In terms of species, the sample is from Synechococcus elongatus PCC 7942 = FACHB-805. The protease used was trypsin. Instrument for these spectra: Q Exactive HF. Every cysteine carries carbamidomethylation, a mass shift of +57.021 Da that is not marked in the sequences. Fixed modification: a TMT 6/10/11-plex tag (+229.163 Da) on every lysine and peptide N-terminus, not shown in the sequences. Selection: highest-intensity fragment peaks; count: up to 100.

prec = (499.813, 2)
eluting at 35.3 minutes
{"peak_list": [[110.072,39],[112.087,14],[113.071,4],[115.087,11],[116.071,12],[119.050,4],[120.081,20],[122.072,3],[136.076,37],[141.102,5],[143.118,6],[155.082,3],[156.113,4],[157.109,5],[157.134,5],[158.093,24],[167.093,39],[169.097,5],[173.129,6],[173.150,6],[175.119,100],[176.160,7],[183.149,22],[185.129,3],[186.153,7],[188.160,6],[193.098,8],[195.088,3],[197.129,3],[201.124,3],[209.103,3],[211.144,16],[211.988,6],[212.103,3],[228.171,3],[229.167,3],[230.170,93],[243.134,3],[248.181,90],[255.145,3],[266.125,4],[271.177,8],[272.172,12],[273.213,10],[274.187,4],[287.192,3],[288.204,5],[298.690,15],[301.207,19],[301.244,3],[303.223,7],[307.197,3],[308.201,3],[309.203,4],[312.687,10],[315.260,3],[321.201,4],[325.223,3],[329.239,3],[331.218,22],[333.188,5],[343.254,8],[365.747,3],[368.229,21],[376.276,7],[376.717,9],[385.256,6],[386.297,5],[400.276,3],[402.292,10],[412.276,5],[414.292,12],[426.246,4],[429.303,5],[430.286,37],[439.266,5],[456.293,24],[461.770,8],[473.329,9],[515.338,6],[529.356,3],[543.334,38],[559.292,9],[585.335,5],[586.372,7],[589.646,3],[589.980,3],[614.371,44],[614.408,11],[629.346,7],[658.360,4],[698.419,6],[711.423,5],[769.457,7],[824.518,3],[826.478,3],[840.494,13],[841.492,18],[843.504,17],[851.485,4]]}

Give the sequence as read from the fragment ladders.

A neutral mass of 997.611 Da follows from the precursor at m/z 499.813 with charge 2+.

Beginning at water plus a proton (19.018), read the y ions from the C-terminus:
y1 175.119: +156.101 = R
y2 288.204: +113.085 = L/I
y3 385.256: +97.052 = P
y4 456.293: +71.037 = A
y5 585.335: +129.042 = E
y6 698.419: +113.084 = L/I
Step from the last y ion to MH+: 300.20 = A with the terminal +229.16

Here is the b series, read from the N-terminus and starting from a proton (1.007):
b1 301.207: +300.200 = A with the terminal +229.16
b2 414.292: +113.085 = L/I
b3 543.334: +129.042 = E
b4 614.371: +71.037 = A
b5 711.423: +97.052 = P
The whole peptide (MH+ - H2O) lies 269.19 above the last b ion, matching a gap consistent with L/I + R

For the matched peptide, ALEAPLR, the calculated mass is 997.612 Da. The mass differences alone cannot distinguish L from I.

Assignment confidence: 0.99
Peak identities: 175.119 y1+, 288.204 y2+, 385.256 y3+, 456.293 y4+, 585.335 y5+, 698.419 y6+, 301.207 b1+, 414.292 b2+, 543.334 b3+, 614.371 b4+, 711.423 b5+, 157.109 y1-H2O+, 158.093 y1-NH3+, 271.177 y2-NH3+, 368.229 y3-NH3+, 439.266 y4-NH3+, 273.213 a1+, 386.297 a2+, 515.338 a3+, 112.087 imm. R-NH3, 230.170 intact tag